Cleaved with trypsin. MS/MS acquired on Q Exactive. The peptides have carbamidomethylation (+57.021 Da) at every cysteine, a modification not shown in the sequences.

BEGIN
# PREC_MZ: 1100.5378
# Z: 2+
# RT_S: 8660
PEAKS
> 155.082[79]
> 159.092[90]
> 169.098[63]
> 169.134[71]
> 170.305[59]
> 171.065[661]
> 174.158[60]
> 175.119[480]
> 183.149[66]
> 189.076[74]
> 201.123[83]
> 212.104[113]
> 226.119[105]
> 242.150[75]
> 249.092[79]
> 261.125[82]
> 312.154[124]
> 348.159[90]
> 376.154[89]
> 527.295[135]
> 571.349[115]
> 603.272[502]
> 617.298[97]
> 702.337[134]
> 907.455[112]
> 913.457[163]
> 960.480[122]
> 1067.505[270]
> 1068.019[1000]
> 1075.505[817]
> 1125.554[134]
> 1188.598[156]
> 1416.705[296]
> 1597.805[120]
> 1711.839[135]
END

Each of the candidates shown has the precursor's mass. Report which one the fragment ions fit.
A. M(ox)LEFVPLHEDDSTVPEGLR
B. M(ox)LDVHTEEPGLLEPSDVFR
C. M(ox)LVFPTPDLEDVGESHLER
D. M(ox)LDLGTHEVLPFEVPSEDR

M(ox)LDLGTHEVLPFEVPSEDR, listed as D. Matched b and y ions by option: 2 for A, 3 for B, 2 for C and 11 for D.

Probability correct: 0.99
Peaks accounted for: y1 at 175.12; b2 at 261.13; b3-64 at 312.15; a3 at 348.16; b3 at 376.15; y5 at 603.27; y6 at 702.34; y9 at 1075.51; b10 at 1125.55; y10 at 1188.60; y12 at 1416.71; b14 at 1597.81; y15 at 1711.84